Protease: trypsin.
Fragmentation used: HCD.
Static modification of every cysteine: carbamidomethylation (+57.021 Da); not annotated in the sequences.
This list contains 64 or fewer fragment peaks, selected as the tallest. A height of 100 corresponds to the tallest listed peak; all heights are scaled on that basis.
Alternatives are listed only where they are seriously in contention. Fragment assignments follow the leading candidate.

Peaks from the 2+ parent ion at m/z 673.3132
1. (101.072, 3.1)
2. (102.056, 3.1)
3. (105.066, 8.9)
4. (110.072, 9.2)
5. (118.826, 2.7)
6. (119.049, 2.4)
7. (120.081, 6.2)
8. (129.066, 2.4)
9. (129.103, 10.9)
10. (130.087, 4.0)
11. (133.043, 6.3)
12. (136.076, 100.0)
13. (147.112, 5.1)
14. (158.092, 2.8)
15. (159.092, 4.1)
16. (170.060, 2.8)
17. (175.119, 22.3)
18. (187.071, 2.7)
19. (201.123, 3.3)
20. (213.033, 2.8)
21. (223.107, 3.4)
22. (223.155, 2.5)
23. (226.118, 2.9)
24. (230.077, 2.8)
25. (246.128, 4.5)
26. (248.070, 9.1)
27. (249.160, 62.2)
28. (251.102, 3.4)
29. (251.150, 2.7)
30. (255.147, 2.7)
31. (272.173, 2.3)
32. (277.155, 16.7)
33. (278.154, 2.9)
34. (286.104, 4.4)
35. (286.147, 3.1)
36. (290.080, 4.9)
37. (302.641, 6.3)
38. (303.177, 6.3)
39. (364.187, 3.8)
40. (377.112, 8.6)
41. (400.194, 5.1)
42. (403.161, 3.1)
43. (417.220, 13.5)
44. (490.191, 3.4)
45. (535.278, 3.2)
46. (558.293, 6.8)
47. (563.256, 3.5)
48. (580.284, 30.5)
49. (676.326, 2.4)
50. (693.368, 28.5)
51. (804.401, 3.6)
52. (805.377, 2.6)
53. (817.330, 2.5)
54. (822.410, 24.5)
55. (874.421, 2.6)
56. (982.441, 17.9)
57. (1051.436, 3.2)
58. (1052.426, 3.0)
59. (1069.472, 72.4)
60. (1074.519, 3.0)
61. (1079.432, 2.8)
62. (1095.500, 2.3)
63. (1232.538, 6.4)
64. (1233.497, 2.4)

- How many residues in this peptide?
  The peptide has 10 residues.

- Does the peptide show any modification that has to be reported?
  The answer is no.

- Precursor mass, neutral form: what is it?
  Applying (m/z − 1.00728) × 2 yields 1344.612 Da.

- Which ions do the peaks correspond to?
  175.119 = y(1)+ +R, 303.177 = y(2)+ +Q, 417.220 = y(3)+ +N, 580.284 = y(4)+ +Y, 693.368 = y(5)+ +L, 822.410 = y(6)+ +E, 982.441 = y(7)+ +C, 1069.472 = y(8)+ +S, 1232.538 = y(9)+ +Y, 277.155 = b(2)+ +LY, 364.187 = b(3)+ +S, 158.092 = y(1)-NH3+, 286.147 = y(2)-NH3+, 400.194 = y(3)-NH3+, 563.256 = y(4)-NH3+, 804.401 = y(6)-H2O+, 805.377 = y(6)-NH3+, 249.160 = a(2)+, 223.107 = YS-CO internal, 248.070 = SC internal, 251.102 = YS internal, 290.080 = CE internal, 377.112 = SCE internal, 101.072 = Q immonium, 102.056 = E immonium, 133.043 = C(cam) immonium, 136.076 = Y immonium

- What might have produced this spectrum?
  LYSCELYNQR [very strong, 99%]

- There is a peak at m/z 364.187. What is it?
  The ion b(3)+ accounts for m/z 364.187: the first 3 residues (LYS), charge 1+.